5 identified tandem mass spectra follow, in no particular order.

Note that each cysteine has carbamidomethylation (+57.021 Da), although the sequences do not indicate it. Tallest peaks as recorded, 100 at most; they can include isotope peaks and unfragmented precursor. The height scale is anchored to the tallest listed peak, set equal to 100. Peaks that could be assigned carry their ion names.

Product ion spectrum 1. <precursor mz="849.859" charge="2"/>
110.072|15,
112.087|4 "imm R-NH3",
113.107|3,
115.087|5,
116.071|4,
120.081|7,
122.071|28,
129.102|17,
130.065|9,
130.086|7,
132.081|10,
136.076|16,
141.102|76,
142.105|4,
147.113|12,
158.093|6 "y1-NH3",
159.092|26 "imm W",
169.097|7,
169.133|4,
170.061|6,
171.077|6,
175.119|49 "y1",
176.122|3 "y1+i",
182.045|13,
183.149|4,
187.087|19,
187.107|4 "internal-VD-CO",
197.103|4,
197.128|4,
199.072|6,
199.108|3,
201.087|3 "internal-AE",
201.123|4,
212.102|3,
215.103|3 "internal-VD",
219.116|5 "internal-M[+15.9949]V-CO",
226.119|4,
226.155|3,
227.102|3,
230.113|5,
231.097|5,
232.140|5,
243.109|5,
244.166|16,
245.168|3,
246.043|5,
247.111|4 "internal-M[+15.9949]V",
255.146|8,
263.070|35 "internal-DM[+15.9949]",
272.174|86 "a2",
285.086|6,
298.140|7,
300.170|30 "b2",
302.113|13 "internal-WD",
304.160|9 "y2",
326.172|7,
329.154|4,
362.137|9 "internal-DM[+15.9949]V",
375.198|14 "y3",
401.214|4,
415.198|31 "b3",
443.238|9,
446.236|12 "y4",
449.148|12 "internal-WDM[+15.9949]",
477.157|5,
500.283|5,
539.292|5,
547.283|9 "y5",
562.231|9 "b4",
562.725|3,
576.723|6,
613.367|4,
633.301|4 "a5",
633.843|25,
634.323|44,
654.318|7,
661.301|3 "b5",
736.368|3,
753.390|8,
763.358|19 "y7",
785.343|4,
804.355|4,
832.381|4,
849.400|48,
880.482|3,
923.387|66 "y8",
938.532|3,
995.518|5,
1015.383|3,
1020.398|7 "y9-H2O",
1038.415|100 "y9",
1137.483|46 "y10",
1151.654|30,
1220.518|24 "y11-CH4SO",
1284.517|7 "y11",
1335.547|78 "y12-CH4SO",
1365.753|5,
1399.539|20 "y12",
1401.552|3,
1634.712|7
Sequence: LWDM[+15.9949]VDCESTAAER (0.99)
Modified residues: oxidation on M4
Monoisotopic mass: 1697.7025 Da
Cleavages seen: 11 of 13
Residues whose order the peaks leave open: L1-W2, E8-S9

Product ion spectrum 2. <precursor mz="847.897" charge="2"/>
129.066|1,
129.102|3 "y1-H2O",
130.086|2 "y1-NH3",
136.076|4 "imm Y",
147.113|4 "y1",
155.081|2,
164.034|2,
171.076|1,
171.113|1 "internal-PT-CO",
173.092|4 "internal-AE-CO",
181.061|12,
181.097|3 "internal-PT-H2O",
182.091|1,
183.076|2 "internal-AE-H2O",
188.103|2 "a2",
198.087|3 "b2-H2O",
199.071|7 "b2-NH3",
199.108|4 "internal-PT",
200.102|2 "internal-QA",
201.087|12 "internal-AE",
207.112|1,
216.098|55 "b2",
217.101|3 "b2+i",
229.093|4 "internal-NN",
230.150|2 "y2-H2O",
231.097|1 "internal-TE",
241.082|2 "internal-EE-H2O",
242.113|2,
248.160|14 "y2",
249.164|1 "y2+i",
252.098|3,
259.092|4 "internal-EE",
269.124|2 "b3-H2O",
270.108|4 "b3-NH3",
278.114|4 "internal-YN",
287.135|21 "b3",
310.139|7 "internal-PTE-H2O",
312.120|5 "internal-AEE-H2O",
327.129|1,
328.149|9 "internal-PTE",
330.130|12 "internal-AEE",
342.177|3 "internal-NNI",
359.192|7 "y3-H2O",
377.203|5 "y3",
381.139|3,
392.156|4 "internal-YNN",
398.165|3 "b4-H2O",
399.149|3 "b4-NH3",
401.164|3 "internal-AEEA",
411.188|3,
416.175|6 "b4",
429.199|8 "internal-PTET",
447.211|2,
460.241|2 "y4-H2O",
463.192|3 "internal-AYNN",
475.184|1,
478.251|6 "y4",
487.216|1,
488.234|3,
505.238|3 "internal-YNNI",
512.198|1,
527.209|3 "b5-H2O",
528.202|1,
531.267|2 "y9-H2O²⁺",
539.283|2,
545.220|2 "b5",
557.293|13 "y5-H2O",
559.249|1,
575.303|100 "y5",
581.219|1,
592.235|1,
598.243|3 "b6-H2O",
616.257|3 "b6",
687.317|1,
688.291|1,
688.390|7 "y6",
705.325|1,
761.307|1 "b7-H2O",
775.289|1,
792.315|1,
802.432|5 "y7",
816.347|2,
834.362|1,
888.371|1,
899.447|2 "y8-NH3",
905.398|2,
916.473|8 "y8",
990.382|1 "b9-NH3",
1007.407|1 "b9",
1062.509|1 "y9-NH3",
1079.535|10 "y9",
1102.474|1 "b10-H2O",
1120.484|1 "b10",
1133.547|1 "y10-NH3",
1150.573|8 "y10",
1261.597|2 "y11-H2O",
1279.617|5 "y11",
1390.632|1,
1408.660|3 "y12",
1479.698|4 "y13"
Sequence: SQAEEAYNNIPTETK (0.99)
Modified residues: none
Monoisotopic mass: 1693.7795 Da
Cleavages seen: 13 of 14
Residues whose order the peaks leave open: S1-Q2

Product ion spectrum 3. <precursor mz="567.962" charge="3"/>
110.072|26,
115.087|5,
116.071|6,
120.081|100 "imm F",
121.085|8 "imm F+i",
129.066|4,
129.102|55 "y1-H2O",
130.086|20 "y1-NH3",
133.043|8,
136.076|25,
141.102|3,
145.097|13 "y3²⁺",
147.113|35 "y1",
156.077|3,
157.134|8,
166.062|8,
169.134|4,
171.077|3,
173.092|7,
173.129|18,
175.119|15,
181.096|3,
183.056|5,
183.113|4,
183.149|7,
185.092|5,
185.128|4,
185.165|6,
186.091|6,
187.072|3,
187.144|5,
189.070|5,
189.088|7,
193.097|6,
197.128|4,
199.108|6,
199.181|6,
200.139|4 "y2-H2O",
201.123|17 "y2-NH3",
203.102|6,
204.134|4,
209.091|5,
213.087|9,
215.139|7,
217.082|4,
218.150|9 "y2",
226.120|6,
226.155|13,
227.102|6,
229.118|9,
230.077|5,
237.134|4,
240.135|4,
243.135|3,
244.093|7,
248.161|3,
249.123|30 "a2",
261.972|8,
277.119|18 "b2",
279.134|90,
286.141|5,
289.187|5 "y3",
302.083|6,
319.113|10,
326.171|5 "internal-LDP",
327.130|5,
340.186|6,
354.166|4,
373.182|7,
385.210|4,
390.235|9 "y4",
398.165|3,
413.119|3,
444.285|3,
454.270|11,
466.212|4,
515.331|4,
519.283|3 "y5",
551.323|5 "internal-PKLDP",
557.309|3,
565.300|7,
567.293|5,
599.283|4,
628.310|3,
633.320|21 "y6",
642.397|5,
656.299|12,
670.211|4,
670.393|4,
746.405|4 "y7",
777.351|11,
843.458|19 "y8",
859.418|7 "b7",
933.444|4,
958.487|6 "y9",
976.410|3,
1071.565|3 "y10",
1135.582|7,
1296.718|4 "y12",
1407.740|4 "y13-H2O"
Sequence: FEEPKLDPINETAAK (0.99)
Modified residues: none
Monoisotopic mass: 1700.8621 Da
Cleavages seen: 12 of 14
Residues whose order the peaks leave open: F1-E2, P4-K5

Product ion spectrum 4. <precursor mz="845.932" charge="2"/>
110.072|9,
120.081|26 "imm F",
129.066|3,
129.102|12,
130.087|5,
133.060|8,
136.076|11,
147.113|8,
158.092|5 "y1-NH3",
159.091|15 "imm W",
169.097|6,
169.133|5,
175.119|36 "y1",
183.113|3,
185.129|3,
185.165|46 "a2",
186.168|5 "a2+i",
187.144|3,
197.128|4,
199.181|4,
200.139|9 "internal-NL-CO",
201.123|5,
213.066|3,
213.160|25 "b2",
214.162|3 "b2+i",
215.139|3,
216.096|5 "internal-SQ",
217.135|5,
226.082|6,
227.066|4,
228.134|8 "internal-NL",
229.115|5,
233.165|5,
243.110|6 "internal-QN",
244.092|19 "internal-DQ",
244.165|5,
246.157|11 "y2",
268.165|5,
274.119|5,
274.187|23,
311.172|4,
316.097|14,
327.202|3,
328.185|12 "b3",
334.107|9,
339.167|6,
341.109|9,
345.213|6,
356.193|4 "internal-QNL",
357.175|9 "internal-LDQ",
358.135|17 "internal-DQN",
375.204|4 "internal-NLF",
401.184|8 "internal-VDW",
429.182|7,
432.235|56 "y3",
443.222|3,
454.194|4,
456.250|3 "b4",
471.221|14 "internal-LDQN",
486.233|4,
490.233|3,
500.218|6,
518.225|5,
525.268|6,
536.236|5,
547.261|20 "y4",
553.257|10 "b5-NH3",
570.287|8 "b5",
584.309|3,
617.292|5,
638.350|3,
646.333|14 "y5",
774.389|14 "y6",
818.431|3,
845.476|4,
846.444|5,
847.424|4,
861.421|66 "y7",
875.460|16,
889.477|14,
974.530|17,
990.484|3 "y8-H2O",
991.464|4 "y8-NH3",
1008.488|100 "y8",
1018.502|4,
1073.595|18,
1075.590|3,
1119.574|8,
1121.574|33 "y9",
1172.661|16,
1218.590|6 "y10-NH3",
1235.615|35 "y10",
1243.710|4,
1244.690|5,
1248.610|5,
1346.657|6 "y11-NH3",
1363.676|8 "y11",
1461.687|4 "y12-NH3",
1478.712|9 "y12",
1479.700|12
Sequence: VLDQNLFSQVDWAR (0.99)
Modified residues: none
Monoisotopic mass: 1689.8475 Da
Cleavages seen: 12 of 13
Residues whose order the peaks leave open: V1-L2

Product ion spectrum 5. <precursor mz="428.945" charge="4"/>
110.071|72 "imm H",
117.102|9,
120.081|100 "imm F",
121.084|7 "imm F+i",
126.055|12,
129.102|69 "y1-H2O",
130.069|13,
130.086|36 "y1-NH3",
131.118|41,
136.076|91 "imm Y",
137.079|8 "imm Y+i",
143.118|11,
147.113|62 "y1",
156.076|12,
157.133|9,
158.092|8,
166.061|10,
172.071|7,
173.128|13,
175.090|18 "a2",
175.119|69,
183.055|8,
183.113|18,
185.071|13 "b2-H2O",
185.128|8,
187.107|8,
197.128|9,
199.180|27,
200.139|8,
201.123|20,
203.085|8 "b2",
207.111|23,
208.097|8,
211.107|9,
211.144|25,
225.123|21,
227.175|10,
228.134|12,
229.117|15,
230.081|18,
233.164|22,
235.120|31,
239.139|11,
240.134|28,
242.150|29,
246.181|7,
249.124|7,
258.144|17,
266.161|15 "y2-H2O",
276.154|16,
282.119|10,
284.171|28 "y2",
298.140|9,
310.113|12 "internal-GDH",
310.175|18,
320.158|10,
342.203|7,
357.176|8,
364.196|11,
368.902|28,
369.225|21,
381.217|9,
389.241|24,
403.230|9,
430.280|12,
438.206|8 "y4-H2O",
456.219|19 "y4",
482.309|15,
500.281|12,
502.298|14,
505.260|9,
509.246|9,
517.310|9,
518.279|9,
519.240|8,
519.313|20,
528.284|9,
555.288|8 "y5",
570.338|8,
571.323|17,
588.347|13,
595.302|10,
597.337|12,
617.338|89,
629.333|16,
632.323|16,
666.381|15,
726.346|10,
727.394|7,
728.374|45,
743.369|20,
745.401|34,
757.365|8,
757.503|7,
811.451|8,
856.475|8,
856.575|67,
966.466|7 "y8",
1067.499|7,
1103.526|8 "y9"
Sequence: MAYM[+15.9949]PHTYFVGDHK (0.95)
Modified residues: oxidation on M4
Monoisotopic mass: 1711.7487 Da
Cleavages seen: 7 of 13
Protein match: protein O-GlcNAc transferase (LOC118276516, A0A2H1VIU1)
Protein's organism: Spodoptera frugiperda
Residues whose order the peaks leave open: M1-A2, Y3-P5, T7-F9, G11-D12

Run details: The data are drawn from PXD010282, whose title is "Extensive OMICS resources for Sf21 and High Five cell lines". The study's record names Spodoptera frugiperda and Trichoplusia ni. The proteins had been digested by trypsin. Fragment m/z values are singly charged equivalents where a charge could be assigned, and as recorded otherwise.